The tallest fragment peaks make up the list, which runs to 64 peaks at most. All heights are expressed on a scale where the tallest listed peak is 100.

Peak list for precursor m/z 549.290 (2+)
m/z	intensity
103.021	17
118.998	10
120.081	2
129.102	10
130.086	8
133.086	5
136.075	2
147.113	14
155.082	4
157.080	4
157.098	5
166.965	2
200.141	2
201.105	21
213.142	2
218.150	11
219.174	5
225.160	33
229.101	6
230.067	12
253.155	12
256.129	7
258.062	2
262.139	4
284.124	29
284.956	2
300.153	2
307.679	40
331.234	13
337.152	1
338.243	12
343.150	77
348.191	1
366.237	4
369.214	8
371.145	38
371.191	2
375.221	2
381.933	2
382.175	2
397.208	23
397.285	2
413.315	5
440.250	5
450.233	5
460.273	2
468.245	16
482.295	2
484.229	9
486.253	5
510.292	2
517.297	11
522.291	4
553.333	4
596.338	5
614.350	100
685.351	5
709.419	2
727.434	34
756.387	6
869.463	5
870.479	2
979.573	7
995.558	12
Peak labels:
147.113: y1 +K
486.253: y4 +AHM
614.350: y5 +K
307.679: y5^2
397.208: b3 +HMK
484.229: b4 +S
129.102: y1-H2O
130.086: y1-NH3
468.245: y4-H2O
369.214: a3
What it could be:
#1 HMKSKAHMK 75%
Neutral mass: 1096.565 Da

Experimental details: Material from Homo sapiens was analysed. The proteins had been digested by trypsin. Instrument | Q Exactive.